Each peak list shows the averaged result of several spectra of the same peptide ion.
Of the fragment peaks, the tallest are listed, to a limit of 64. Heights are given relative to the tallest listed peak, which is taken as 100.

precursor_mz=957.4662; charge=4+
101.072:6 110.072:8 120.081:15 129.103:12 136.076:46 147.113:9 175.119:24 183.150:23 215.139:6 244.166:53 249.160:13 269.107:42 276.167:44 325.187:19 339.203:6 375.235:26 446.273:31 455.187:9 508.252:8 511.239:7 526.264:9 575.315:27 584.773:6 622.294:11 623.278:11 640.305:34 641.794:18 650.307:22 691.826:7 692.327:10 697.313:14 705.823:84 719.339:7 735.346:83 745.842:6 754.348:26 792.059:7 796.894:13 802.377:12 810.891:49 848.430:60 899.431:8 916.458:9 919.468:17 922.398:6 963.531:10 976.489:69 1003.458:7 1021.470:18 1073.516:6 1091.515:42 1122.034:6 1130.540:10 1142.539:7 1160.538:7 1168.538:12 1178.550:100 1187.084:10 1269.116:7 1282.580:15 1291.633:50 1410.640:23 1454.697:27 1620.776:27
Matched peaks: 175.119: y1 | 276.167: y2 | 375.235: y3 | 446.273: y4 | 575.315: y5 | 735.346: y6 | 848.430: y7 | 919.468: y8 | 976.489: y9 | 1091.515: y10 | 1178.550: y11 | 1291.633: y12 | 1454.697: y13 | 269.107: b2 | 455.187: b3 | 922.398: b7 | 1021.470: b8 | 511.239: b8++ | 1168.538: b9 | 584.773: b9++ | 1282.580: b10 | 641.794: b10++ | 1410.640: b11 | 705.823: b11++ | 754.348: b12++ | 1620.776: b13 | 810.891: b13++ | 1073.516: b18++ | 1130.540: b19++ | 1187.084: b20++ | 719.339: y13-NH3++ | 1003.458: b8-H2O | 697.313: b11-NH3++ | 745.842: b12-NH3++ | 802.377: b13-NH3++ | 1122.034: b19-NH3++ | 325.187: PLN internal | 339.203: QPI internal | 526.264: PLNNS internal | 640.305: PLNNSN internal | 101.072: imm. Q | 110.072: imm. H | 120.081: imm. F | 136.076: imm. Y
Putative peptide: MHWQTHTVFNQPIPLNNSNLYLSDGALC(+57.02)EAVTR
How sure: very high
Also possible: -
Modifications: carbamidomethylation on C28
Molecular formula: C168H256N48O51S2
Matched intensity: 82%
From protein: Putative acyl-CoA dehydrogenase AidB (aidB, P33224)

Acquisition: organism=Escherichia coli. Precursors were fragmented using HCD.